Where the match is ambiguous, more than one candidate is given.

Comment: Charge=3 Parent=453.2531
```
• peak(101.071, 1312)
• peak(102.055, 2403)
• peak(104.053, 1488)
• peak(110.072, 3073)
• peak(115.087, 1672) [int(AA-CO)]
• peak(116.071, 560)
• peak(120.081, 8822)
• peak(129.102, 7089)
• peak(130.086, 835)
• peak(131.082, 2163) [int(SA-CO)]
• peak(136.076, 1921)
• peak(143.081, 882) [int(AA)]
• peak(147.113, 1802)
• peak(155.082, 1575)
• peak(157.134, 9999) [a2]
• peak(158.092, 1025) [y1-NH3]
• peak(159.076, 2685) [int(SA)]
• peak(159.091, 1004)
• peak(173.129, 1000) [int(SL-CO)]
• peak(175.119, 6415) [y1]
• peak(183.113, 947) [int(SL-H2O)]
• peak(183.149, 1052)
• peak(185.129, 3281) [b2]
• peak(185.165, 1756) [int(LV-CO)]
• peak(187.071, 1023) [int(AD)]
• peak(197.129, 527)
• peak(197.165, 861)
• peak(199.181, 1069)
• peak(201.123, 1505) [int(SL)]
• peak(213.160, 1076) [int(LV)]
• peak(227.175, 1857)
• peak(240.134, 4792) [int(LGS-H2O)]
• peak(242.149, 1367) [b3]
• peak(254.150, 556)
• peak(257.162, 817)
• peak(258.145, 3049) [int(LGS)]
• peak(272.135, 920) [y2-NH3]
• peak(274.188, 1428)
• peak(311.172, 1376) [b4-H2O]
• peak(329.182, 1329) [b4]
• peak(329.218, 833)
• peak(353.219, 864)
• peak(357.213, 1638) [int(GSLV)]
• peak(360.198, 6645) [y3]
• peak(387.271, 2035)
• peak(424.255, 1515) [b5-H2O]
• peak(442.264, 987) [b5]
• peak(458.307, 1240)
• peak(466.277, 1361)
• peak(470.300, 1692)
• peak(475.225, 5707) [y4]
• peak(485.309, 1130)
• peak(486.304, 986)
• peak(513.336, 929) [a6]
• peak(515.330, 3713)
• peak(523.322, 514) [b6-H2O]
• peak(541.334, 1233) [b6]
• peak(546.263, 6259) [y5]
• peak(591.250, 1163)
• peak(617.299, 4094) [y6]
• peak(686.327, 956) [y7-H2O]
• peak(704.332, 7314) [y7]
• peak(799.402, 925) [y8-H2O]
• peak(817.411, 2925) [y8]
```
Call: ALGSLVLSAADANR
How sure: confident
Calculated mass: 1356.7361 Da
Mass error: +1.0 ppm
Cleavages seen: 11 of 13
Species: Myxococcus xanthus
Order not shown by the fragments: A1-L2, A12-N13

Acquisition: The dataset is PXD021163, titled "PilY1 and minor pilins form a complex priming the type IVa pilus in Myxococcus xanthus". In terms of species, the sample is from Myxococcus xanthus DK 1622. Digestion: trypsin. Instrument | Q Exactive.